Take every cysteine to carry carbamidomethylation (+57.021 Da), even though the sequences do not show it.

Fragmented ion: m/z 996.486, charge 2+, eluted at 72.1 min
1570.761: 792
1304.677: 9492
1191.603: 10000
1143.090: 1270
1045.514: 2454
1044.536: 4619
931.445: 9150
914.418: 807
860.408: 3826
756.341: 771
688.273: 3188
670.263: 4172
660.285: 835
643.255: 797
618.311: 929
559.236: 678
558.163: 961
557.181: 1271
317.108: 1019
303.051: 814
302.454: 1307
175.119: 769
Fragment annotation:
618.311: y5
860.408: y7
931.445: y8
1044.536: y9
1191.603: y10
1304.677: y11
688.273: b6
914.418: y8-NH3
557.181: b5-H2O
558.163: b5-NH3
670.263: b6-H2O
660.285: a6
317.108: internal SDN
Proposed peptide: EESDNIIFIANQDENIK
Certainty: 90%
Mods: none; Calculated monoisotopic mass: 1990.9484 Da; Intensity explained: 84%; Bonds covered: 6 of 16; Protein match: Eukaryotic translation initiation factor 3 subunit K (100117980, A0A7M7G7D7); Species: Nasonia vitripennis; Precursor neutral mass: 1990.957 Da; Residues the ladder does not order: E1-I6, N11-Q12, D13-K17

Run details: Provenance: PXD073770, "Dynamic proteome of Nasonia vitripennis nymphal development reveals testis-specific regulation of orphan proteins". Sample from Nasonia vitripennis. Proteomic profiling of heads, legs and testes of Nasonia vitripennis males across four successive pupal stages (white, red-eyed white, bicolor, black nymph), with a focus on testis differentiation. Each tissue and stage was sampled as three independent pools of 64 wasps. Peptides were generated by digestion with trypsin. What were the spectra measured on? Q Exactive HF.